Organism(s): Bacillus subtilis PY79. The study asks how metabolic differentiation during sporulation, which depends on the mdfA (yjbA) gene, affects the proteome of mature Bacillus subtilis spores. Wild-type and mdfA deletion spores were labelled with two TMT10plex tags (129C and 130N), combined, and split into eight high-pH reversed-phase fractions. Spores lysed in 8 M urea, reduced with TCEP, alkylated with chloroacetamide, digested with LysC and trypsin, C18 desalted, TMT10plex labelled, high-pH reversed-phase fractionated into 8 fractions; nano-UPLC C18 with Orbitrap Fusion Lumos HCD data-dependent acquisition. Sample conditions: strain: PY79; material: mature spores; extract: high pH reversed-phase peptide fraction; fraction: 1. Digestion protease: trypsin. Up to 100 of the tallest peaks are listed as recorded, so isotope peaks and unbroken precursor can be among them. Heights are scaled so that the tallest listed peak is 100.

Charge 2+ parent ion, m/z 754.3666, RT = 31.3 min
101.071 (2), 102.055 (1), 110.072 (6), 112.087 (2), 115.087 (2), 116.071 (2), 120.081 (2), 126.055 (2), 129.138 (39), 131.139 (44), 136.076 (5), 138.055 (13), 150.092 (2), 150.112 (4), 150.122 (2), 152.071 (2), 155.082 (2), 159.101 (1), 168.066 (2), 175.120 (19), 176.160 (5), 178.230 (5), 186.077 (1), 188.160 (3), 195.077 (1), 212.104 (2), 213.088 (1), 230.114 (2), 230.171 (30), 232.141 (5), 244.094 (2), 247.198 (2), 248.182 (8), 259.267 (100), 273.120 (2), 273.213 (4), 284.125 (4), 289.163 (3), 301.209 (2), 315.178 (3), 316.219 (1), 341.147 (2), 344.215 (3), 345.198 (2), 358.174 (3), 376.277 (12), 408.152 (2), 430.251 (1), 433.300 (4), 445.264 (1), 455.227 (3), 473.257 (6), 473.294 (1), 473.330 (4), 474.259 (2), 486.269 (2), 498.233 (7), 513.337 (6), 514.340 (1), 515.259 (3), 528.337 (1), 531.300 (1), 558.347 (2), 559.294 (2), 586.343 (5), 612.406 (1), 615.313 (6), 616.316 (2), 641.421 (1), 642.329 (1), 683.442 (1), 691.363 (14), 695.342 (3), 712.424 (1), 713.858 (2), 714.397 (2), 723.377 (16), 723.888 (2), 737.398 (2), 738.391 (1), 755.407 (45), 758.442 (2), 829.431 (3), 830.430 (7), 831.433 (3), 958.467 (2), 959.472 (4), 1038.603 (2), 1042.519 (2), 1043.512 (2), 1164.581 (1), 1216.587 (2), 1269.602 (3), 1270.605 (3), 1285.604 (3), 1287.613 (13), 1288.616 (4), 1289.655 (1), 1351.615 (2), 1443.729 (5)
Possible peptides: {"[TMT6plex]-NELQDEM[Oxidation]IDR": 0.90}
Monoisotopic mass: 1506.7187 Da; Intensity explained: 30%; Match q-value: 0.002; Species: Bacillus subtilis; Measured neutral mass: 1506.719 Da; Residues the ladder does not order: M7-D9
Peak annotations: {"175.120": "y1", "344.215": "b1", "473.257": "b2", "586.343": "b3", "714.397": "b4", "829.431": "b5", "958.467": "b6", "273.120": "y2-NH3", "486.269": "y4-CH4SO", "615.313": "y5-CH4SO", "316.219": "a1", "445.264": "a2", "558.347": "a3", "101.071": "immonium Q", "102.055": "immonium E", "112.087": "immonium R-NH3", "230.171": "cleaved tag", "129.138": "tag reporter", "131.139": "tag reporter", "474.259": "b2 isotope", "616.316": "y5-CH4SO isotope"}